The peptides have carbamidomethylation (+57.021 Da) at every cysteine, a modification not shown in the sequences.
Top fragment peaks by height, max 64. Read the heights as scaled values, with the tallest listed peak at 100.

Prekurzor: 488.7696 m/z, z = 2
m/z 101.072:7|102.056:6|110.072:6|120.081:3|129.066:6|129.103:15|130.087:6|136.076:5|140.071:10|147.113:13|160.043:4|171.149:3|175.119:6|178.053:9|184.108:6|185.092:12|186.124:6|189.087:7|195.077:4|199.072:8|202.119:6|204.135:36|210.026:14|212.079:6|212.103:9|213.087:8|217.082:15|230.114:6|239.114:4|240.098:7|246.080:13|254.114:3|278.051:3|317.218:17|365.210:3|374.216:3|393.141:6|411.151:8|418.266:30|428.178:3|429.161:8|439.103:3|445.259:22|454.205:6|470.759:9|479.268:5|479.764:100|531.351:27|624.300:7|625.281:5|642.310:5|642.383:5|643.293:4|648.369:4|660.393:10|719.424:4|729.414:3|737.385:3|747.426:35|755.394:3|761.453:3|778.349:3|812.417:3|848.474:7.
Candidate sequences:
#1 QTSELTLGK (0.99)
Chemical formula: C41H73N11O16
Share of listed intensity explained: 66%
Cleavages seen: 8 of 8
Precursor neutral mass: 975.525 Da
Order not fixed by the main ion series: none
Ion assignments: y1 = 147.113; y2 = 204.135; y3 = 317.218; y4 = 418.266; y5 = 531.351; y6 = 660.393; y7 = 747.426; y7^2 = 374.216; y8 = 848.474; b2 = 230.114; y1-H2O = 129.103; y1-NH3 = 130.087; y2-H2O = 186.124; y6-H2O = 642.383; y7-H2O = 729.414; y7-H2O^2 = 365.210; b2-H2O = 212.103; b2-NH3 = 213.087; b4-H2O = 428.178; b4-NH3 = 429.161; b6-H2O = 642.310; b6-NH3 = 643.293; b7-H2O = 755.394; b8-H2O = 812.417; a1 = 101.072; a2 = 202.119; prec-H2O^2 = 479.764; int(TS) = 189.087; int(SE-H2O) = 199.072; int(SE) = 217.082; Imm-E = 102.056

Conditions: The specimen is from Homo sapiens. Recorded for this sample: strain: U2OS; material: cells; method: Q Exactive HF; fraction: F1. Cleaved with trypsin. Fragmentation | HCD.